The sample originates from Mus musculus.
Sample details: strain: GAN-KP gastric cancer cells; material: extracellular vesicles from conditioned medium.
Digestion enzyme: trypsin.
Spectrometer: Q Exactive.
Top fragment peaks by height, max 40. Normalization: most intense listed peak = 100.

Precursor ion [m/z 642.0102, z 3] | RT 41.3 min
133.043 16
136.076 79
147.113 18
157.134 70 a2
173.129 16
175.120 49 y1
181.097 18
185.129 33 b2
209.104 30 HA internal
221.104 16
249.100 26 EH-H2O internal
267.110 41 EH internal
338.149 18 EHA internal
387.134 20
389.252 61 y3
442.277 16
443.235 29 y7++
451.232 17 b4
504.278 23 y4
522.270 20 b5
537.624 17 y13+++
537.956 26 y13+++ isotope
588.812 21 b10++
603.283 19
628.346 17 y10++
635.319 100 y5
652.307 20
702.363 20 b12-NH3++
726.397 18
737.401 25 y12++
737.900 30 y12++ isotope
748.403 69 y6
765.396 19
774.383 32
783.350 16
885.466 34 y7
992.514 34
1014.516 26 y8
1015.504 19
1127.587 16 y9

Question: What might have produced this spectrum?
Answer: ALEHAFKLEHIMDLTR
Match confidence: very high